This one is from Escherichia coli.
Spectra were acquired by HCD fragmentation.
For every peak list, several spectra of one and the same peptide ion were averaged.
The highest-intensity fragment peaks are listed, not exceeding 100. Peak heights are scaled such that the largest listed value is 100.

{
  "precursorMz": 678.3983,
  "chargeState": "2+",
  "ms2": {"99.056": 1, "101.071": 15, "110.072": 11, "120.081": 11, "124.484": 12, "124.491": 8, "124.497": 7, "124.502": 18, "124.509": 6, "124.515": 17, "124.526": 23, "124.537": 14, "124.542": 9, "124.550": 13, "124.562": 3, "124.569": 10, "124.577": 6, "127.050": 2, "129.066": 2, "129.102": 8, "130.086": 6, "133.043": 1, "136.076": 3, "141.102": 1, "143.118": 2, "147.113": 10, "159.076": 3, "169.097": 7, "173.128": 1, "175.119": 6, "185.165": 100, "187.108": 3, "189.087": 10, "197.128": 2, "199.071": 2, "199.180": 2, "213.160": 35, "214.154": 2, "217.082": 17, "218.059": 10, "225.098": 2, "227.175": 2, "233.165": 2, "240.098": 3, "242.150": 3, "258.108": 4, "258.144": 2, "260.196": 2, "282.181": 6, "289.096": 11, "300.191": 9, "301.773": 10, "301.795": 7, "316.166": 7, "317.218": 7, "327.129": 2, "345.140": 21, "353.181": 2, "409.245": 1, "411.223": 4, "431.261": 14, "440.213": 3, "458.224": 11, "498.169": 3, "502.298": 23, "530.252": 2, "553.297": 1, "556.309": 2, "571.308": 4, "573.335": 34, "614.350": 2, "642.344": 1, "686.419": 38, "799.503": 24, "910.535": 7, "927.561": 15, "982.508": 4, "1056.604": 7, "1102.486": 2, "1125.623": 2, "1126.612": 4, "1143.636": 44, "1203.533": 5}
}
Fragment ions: y1 at 147.113 | y2 at 260.196 | y3 at 317.218 | y4 at 431.261 | y5 at 502.298 | y6 at 573.335 | y7 at 686.419 | y8 at 799.503 | y9 at 927.561 | y10 at 1056.604 | y11 at 1143.636 | b2 at 213.160 | b3 at 300.191 | y1-H2O at 129.102 | y1-NH3 at 130.086 | y6-NH3 at 556.309 | y9-NH3 at 910.535 | y11-H2O at 1125.623 | y11-NH3 at 1126.612 | b3-H2O at 282.181 | b4-H2O at 411.223 | a2 at 185.165 | internal VS-H2O at 169.097 | internal VS at 187.108 | internal SE-CO at 189.087 | internal SE-H2O at 199.071 | internal LL-CO at 199.180 | internal QL-CO at 214.154 | internal SE at 217.082 | internal LL at 227.175 | internal EQ-H2O at 240.098 | internal QL at 242.150 | internal EQ at 258.108 | internal SEQ-H2O at 327.129 | internal SEQ at 345.140 | internal SEQL at 458.224 | Q immonium at 101.071
Peptide: LVSEQLLAANGLK
Assignment confidence: very high
Other candidates: none found
Mods: none | Theoretical neutral mass: 1354.7820 Da | Protein: Metalloprotease TldD (tldD, P0AGG8)